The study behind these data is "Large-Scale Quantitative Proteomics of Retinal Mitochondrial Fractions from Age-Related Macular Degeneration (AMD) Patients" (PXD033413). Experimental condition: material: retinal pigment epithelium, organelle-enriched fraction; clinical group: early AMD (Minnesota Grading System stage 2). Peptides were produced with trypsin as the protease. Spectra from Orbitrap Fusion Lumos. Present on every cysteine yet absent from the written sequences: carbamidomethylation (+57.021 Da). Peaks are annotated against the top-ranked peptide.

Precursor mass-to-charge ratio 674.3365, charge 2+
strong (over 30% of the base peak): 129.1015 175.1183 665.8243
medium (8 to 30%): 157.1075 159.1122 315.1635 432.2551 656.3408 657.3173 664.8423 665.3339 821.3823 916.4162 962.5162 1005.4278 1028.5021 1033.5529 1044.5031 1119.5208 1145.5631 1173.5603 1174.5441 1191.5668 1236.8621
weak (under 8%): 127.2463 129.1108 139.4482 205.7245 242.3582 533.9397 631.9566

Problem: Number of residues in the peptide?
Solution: 10 residues.

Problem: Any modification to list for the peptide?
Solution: None.

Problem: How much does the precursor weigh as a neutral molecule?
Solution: The value is 1346.658 Da, the product of (m/z − 1.00728) and 2.

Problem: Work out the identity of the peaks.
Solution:
mz,ion
175.1183,y1
432.2551,y3
821.3823,y6
1191.5668,y9
656.3408,b5
916.4162,b7
1044.5031,b8
1173.5603,b9
157.1075,y1-H2O
1174.5441,y9-NH3
1145.5631,a9
665.3339,precursor-H2O^2
665.8243,precursor-NH3^2

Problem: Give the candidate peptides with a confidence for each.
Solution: RIQEEMEKER (prob. 0.99)

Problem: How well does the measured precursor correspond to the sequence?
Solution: Calculation gives m/z 674.3379, hence an error of -2.1 ppm.

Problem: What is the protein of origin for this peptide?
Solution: Unconventional myosin-VI (MYO6, Q9UM54), residues 928 to 937.